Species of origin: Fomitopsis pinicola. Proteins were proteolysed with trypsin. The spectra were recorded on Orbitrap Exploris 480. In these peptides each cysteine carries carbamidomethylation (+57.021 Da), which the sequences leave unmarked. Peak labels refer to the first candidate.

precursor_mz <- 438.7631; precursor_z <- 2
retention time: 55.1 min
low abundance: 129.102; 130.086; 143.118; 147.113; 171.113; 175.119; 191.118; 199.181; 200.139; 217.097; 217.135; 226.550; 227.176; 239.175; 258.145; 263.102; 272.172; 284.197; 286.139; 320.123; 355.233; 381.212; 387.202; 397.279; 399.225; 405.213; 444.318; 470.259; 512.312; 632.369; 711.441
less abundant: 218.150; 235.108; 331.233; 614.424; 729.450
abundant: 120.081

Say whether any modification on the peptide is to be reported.
No, none.

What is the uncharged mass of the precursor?
875.512 Da [(m/z − 1.00728) × 2].

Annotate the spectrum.
147.113 y1 +K; 218.150 y2 +A; 331.233 y3 +L; 444.318 y4 +I; 614.424 y6 +GI; 729.450 y7 +D; 263.102 b2 +FD; 320.123 b3 +G; 129.102 y1-H2O; 130.086 y1-NH3; 200.139 y2-H2O; 711.441 y7-H2O; 235.108 a2; 143.118 internal-GI-CO; 171.113 internal-GI; 199.181 internal-II-CO; 227.176 internal-II; 284.197 internal-GII; 286.139 internal-DGI; 397.279 internal-GIIL; 399.225 internal-DGII; 120.081 F immonium

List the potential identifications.
FDGIILAK
Confidence: 99%
Other contenders: none close

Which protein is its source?
60S ribosomal protein L11 (DAEQUDRAFT_729188, A0A165NT08, Daedalea quercina), residues 170 to 177 (not unique: other genes encoding it, 1).

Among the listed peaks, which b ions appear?
b2 and b3.

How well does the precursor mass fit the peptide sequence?
The calculated m/z equals 438.7631; accordingly, the error equals 0.0 ppm.